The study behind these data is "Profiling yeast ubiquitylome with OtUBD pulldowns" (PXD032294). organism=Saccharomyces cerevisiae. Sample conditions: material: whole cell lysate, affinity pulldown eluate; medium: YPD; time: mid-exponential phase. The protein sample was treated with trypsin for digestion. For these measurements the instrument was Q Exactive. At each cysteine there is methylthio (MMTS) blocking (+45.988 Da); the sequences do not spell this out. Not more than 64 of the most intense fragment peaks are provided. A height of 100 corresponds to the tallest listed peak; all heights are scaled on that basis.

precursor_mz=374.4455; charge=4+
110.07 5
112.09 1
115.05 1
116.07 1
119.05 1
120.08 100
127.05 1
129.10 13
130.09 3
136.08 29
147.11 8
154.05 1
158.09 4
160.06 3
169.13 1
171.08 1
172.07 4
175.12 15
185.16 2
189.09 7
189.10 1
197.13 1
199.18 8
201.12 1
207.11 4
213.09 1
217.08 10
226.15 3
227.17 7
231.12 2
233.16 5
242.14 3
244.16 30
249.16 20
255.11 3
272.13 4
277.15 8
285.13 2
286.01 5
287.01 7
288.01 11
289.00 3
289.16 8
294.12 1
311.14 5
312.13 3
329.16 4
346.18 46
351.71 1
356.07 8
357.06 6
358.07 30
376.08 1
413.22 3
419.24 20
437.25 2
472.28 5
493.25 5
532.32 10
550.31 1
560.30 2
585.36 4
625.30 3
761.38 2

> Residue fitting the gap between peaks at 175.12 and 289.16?
They sit 114.04 apart, and that matches asparagine (N) (residue mass 114.04).

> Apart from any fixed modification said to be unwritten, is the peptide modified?
No, none to report.

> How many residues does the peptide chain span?
13 amino acid residues.

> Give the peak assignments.
* 175.12 = y1
* 289.16 = y2
* 346.18 = y3
* 493.25 = y4
* 413.22 = b3
* 560.30 = b4
* 158.09 = y1-17
* 272.13 = y2-17
* 329.16 = y3-17
* 110.07 = immonium H
* 112.09 = immonium R-17
* 120.08 = immonium F

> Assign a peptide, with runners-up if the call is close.
FKHFIQGGSFGNR - very strong, 99%

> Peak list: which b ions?
b3 and b4.

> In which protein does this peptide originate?
Large ribosomal subunit protein uL30A (RPL7A, P05737), residues 220 to 232 (not unique: other genes encoding it, 1).